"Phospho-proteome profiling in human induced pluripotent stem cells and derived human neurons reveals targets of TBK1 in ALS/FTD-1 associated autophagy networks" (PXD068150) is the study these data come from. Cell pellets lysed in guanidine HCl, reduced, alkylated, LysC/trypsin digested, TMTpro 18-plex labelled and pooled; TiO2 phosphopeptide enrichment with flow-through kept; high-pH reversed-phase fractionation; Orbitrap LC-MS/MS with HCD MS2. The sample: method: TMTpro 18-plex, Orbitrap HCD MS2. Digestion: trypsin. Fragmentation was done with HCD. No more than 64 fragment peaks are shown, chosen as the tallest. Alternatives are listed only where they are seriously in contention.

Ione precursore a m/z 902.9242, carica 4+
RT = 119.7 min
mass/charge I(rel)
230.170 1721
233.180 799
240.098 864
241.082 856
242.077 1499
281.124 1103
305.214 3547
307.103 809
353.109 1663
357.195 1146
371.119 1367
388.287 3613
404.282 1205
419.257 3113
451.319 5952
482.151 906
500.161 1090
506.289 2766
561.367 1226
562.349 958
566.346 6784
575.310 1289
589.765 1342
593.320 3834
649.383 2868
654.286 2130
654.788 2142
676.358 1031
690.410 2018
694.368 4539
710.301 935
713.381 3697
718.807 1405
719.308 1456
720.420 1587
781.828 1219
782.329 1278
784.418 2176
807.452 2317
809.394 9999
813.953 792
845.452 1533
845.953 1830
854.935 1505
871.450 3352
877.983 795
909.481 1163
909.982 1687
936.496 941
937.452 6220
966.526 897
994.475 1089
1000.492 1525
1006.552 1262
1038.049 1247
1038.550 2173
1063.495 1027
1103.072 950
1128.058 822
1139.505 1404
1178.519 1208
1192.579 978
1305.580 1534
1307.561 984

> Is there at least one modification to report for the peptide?
Yes, specifically a TMTpro tag on the N-terminus, phosphorylation on S8, a TMTpro tag on K16, oxidation on M22 and a TMTpro tag on K24.

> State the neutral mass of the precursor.
Neutral mass = 4 × (m/z − 1.00728) = 3607.668 Da.

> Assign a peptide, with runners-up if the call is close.
[+304.2071]-NSSTDQGS[+79.9663]DEEGSLQK[+304.2071]EQESAM[+15.9949]DK[+304.2071] (prob. 0.99)

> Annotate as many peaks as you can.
{"tag ion": 305.214, "y3^2+": 357.195, "b1": 419.257, "y1": 451.319, "b2": 506.289, "int QK[+304.2071]": 561.367, "int K[+304.2071]E": 562.349, "y2": 566.346, "b3-18": 575.310, "b3": 593.320, "y3-64": 649.383, "b4-18": 676.358, "int QK[+304.2071]E": 690.410, "b4": 694.368, "y3": 713.381, "y4-64": 720.420, "y4": 784.418, "y5-64": 807.452, "b5": 809.394, "y9^2+": 845.452, "y9^2+ iso1": 845.953, "y5": 871.450, "y10^2+": 909.481, "y10^2+ iso1": 909.982, "y6-64": 936.496, "b6": 937.452, "b7": 994.475, "y6": 1000.492, "y13^2+": 1038.049, "y13^2+ iso1": 1038.550, "b8-98": 1063.495, "b9-98": 1178.519, "b10-98": 1307.561}

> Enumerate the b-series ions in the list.
b1, b2, b3, b4, b5, b6 and b7.